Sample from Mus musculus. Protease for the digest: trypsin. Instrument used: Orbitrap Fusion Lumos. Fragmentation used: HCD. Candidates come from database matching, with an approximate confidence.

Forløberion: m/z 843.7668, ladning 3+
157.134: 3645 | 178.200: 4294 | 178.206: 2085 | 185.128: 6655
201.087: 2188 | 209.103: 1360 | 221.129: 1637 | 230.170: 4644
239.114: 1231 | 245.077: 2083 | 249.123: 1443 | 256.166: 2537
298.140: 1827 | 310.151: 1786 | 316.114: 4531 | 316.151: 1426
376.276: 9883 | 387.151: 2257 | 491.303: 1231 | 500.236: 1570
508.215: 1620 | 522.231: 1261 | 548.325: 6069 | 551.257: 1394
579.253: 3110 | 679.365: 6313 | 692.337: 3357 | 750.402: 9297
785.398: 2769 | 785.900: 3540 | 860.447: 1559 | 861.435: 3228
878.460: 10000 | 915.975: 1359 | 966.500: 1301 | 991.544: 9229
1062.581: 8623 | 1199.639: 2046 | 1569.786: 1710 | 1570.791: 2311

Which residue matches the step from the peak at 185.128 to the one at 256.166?
Here the gap is 71.038, a match for alanine (A) with its residue mass of 71.037.

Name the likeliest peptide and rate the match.
  LAAEDVTFIGPDTHAIQAMGDK(+229.16): 99%

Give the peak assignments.
157.134 a2, 185.128 b2, 201.087 int. AE, 209.103 int. HA, 221.129 int. TF-CO, 230.170 tag ion, 239.114 int. TH, 245.077 int. ED, 249.123 int. TF, 256.166 b3, 298.140 int. DVT-H2O, 310.151 int. THA, 316.114 int. AED, 316.151 int. DVT, 376.276 y1, 387.151 int. AAED, 491.303 y2, 500.236 b5, 522.231 int. PDTHA, 548.325 y3, 679.365 y4, 750.402 y5, 785.398 y13++, 785.900 y13++ isotope, 860.447 y6-H2O, 861.435 y6-NH3, 878.460 y6, 991.544 y7, 1062.581 y8, 1199.639 y9, 1569.786 y13, 1570.791 y13 isotope